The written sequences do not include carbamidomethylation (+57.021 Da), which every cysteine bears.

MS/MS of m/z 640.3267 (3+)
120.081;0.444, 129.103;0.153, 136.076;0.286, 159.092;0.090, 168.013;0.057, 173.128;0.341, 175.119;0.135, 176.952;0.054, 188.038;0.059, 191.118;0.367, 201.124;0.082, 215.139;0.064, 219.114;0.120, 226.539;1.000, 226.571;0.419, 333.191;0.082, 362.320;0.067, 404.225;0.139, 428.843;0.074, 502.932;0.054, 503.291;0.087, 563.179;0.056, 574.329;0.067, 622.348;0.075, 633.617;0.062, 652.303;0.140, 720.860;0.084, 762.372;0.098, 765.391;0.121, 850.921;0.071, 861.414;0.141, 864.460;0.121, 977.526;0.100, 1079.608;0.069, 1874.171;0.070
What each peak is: 175.12 y1, 652.30 y5, 765.39 y6, 864.46 y7, 977.53 y8, 850.92 y15^2, 219.11 b2, 720.86 y13-H2O^2, 191.12 a2, 120.08 imm(F), 136.08 imm(Y)
Top candidate: AFLEDGAHTLVLYNAER (highly likely, 90%)
PTMs: none; Calculated mass: 1917.9585 Da; Precursor error: -0.1 ppm; Matched intensity: 37%; Backbone bonds with an ion: 6 of 16; Neutral mass: 1917.958 Da

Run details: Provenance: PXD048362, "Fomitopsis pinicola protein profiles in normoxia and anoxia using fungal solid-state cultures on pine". Organism(s): Fomitopsis pinicola. Digestion enzyme: trypsin. Instrument = Orbitrap Exploris 480.